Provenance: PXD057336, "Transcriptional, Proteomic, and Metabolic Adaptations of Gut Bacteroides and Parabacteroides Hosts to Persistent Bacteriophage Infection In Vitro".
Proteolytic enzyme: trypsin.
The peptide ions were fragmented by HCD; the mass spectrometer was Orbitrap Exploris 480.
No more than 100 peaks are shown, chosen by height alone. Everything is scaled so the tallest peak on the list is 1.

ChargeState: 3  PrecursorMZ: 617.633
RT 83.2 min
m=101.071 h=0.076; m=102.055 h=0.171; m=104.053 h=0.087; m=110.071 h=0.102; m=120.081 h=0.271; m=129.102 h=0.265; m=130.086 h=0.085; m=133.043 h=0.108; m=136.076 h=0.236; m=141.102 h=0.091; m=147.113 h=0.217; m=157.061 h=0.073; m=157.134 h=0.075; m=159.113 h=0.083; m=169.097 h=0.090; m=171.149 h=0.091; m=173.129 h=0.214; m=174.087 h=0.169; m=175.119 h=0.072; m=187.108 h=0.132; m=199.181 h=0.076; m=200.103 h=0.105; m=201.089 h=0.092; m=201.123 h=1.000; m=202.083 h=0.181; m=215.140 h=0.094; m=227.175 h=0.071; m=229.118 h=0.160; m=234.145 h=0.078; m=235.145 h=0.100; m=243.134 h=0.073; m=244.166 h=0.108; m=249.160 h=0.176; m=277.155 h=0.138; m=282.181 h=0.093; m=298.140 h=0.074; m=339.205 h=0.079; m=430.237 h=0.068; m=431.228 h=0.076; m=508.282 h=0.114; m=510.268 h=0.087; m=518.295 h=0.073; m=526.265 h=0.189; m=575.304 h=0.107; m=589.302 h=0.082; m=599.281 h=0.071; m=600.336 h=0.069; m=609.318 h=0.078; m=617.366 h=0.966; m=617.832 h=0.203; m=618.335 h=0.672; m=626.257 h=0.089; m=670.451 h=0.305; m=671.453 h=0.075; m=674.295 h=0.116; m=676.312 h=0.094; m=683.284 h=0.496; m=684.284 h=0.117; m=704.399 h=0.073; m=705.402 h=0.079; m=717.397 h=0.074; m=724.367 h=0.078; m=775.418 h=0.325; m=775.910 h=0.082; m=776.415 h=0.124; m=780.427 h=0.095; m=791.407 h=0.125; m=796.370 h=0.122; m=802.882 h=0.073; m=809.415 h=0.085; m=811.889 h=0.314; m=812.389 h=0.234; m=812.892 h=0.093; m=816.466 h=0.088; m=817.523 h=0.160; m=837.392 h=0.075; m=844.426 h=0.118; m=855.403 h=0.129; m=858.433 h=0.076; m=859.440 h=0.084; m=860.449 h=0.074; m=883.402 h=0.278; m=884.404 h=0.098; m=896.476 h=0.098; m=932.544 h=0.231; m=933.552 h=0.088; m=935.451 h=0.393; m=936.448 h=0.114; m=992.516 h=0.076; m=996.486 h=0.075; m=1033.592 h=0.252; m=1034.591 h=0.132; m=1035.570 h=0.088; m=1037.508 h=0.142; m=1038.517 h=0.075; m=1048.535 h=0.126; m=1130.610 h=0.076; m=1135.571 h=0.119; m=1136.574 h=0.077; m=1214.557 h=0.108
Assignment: DISLAHSMISLGSC(cam)TMK
Estimated confidence: 99%
Modifications: carbamidomethylation on C14 | Chemical formula: C76H131N21O26S3 | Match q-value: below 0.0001 | Protein: Glycine dehydrogenase (decarboxylating) (gcvP, A0A6N2SGA2) | Residues whose order the peaks leave open: D1-I2, S3-A5, G12-M16
Interpreted peaks: M immonium = 104.053, H immonium = 110.071, y1-H2O = 129.102, y1-NH3 = 130.086, C(cam) immonium = 133.043, y1 = 147.113, a2 = 201.123, b2 = 229.118, b3-H2O = 298.140, y12++ = 676.312, y6 = 683.284, y6 M+1 = 684.284, b7 = 724.367, y7 = 796.370, y15-H2O++ = 802.882, y15++ = 811.889, y15++ M+1 = 812.389, y15++ M+2 = 812.892, b8-H2O = 837.392, b8 = 855.403, y8 = 883.402, y8 M+1 = 884.404, y9 = 996.486, b10-H2O = 1037.508, b10-H2O M+1 = 1038.517, y11 = 1214.557
Likely also present: VSIC(cam)SIIEDAK [z=2] - b2 = 187.108, y5 = 575.304, y7 = 775.418, y8 = 935.451, y9 = 1048.535, y10 = 1135.571